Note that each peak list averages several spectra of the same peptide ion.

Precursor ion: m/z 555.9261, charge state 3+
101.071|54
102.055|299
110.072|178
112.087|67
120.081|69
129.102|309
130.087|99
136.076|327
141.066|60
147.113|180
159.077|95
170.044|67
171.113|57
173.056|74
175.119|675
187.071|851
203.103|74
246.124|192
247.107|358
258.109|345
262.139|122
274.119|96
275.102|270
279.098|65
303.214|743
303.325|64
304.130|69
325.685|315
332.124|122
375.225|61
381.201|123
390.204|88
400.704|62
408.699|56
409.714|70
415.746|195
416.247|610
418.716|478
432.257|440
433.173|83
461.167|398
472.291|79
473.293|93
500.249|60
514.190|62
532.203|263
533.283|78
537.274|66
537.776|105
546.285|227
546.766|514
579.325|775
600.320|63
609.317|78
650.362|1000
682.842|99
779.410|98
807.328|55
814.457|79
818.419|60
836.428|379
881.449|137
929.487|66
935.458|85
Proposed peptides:
1. DGEM[+15.9949]EESKQQLIDK	90%
Modified residues: oxidation on M4; Chemical formula: C67H112N18O29S; Explained intensity: 11%; Backbone bonds with an ion: 6 of 13; From protein: ATP phosphoribosyltransferase (hisG, P60757); Location: 199-212
Annotated peaks: immonium Q at 101.071 | immonium E at 102.055 | y1-H2O at 129.102 | y1-NH3 at 130.087 | y1 at 147.113 | b2 at 173.056 | y2 at 262.139 | y3 at 375.225 | y10-H2O^2+ at 600.320 | y10^2+ at 609.317 | y11^2+ at 682.842

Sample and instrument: The sample was taken from Escherichia coli. Note that fragmentation was by HCD.